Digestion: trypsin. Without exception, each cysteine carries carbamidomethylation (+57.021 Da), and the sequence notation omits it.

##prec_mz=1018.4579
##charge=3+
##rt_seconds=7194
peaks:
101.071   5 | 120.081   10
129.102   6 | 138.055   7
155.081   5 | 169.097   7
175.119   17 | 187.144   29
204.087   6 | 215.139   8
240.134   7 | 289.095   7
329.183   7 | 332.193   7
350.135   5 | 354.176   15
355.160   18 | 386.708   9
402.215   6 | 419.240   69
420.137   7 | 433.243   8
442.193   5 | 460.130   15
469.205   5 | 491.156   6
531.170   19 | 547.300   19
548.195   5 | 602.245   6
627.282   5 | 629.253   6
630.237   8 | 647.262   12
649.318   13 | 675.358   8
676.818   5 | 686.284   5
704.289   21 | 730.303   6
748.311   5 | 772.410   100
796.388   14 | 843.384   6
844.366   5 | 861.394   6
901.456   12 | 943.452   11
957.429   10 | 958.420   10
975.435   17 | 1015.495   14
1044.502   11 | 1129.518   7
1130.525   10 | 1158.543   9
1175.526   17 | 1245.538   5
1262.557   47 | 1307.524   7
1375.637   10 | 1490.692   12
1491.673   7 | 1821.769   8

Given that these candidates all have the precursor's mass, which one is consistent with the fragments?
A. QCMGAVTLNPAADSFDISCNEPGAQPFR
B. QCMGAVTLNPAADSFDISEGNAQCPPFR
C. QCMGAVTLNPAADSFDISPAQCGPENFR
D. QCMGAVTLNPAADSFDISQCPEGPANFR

Option A.

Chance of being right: 99%
Peak assignments:
101.071,a1
120.081,imm(F)
155.081,int(PG)
169.097,int(PA)
175.119,y1
187.144,int(TL-CO)
215.139,int(TL)
240.134,int(PAA)
289.095,b2
329.183,int(TLN)
350.135,int(DSF)
354.176,int(NPAA)
355.160,int(PAAD)
386.708,y7²⁺
402.215,y3-NH3
419.240,y3
420.137,b3
442.193,int(PAADS)
460.130,b4-NH3
491.156,int(SCNE)
531.170,b5-NH3
547.300,y4
548.195,b5
629.253,b6-H2O
630.237,b6-NH3
647.262,b6
675.358,y6
730.303,b7-H2O
748.311,b7
772.410,y7
843.384,b8-H2O
844.366,b8-NH3
861.394,b8
901.456,y8
957.429,b9-H2O
958.420,b9-NH3
975.435,b9
1015.495,y9
1175.526,y10
1245.538,y11-NH3
1262.557,y11
1375.637,y12